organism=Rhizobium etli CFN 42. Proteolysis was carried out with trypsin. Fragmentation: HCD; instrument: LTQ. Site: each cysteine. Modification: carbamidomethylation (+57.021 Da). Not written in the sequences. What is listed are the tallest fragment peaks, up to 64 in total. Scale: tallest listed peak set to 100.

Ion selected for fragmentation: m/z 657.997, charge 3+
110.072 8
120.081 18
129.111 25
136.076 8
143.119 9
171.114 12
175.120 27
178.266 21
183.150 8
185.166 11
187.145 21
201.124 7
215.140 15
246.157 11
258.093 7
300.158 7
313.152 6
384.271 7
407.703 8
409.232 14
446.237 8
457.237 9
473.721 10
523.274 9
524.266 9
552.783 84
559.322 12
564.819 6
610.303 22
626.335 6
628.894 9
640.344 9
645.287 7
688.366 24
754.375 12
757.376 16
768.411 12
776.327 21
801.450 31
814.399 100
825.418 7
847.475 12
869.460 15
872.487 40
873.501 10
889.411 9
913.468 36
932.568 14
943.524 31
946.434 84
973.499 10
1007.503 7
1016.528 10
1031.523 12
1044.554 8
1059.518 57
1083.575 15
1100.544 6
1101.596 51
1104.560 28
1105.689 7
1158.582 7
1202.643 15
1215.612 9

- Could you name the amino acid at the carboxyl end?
  Arginine, R.

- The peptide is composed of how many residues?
  Peptide length = 17 residues.

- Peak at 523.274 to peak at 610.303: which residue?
  The distance between the peaks is 87.029, which fits the residue mass of serine (S), 87.032.

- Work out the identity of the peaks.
  immonium H at 110.072, immonium F at 120.081, internal-LG-CO at 143.119, internal-LG at 171.114, y1 at 175.120, y7++ at 407.703, y3 at 409.232, y8++ at 457.237, b8++ at 473.721, y4 at 523.274, y5 at 610.303, b5 at 645.287, y6 at 757.376, b6 at 776.327, y7 at 814.399, b7 at 889.411, y8 at 913.468, b8 at 946.434, a9 at 1031.523, b9 at 1059.518, y10 at 1083.575, b10 at 1158.582, b11 at 1215.612

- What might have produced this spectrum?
  ERTEEMLGLVGFSNPHR [0.99]
Probable co-eluting peptide: ITGTAALELAEAR [z=2] - b2 at 215.140, y2 at 246.157, y4 at 446.237, y5 at 559.322, y6 at 688.366, y7 at 801.450, y8 at 872.487, y9 at 943.524, y11 at 1101.596, y12 at 1202.643